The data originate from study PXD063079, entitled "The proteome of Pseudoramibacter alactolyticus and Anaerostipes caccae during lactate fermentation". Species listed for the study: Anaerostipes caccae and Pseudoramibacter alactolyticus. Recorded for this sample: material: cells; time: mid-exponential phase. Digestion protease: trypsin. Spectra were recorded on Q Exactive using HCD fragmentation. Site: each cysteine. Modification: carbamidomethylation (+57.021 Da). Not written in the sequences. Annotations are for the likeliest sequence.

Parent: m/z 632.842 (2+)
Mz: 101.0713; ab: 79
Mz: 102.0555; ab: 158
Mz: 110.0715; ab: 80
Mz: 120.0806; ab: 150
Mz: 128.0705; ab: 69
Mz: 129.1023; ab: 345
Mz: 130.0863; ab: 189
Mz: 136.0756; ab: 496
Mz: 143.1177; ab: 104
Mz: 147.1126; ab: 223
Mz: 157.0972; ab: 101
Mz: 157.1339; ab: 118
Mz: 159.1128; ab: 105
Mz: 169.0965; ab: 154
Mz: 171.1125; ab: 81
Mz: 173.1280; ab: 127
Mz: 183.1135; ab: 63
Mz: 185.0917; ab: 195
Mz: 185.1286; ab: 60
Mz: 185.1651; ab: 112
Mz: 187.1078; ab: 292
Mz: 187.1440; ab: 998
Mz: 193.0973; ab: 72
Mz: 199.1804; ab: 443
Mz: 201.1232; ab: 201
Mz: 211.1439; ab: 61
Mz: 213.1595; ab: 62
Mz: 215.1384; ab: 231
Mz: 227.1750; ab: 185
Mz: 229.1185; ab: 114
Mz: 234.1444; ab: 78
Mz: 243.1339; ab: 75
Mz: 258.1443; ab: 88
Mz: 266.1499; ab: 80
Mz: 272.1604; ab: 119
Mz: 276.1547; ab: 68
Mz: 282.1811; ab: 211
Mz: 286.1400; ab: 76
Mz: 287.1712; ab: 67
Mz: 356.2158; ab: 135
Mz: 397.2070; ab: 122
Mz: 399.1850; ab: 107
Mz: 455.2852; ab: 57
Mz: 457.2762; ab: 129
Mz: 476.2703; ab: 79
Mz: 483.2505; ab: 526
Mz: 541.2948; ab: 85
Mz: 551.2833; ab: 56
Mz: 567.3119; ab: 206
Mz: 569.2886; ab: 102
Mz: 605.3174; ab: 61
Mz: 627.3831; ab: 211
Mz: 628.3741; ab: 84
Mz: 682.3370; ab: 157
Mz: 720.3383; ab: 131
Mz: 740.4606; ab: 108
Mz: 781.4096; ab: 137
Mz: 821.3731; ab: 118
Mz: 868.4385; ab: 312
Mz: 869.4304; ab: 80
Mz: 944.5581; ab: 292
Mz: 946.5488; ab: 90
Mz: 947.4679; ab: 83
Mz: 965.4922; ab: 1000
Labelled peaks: y1+ 147.11, y2+ 234.14, y3+ 397.21, y5+ 567.31, y6+ 682.34, y7+ 781.41, y8+ 868.44, y9+ 965.49, y9++ 483.25, b2+ 187.11, y1-H2O+ 129.10, y1-NH3+ 130.09, b2-H2O+ 169.10, b3-H2O+ 282.18, a2+ 159.11, internal DGL 286.14, internal PSVD 399.19, internal PSVDGL 569.29, imm(Y) 136.08
Likeliest peptide: VSIPSVDGLYSK
Est. probability: 0.99
Theoretical neutral mass: 1263.6711 Da | Matched intensity: 44% | Cleavages seen: 9 of 11 | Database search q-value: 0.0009 | Protein: fructose-bisphosphate aldolase (HMP0721_2278, E6MJU3) | Species: Pseudoramibacter alactolyticus | Measured neutral mass: 1263.669 Da | Residues whose order the peaks leave open: V1-S2, G8-L9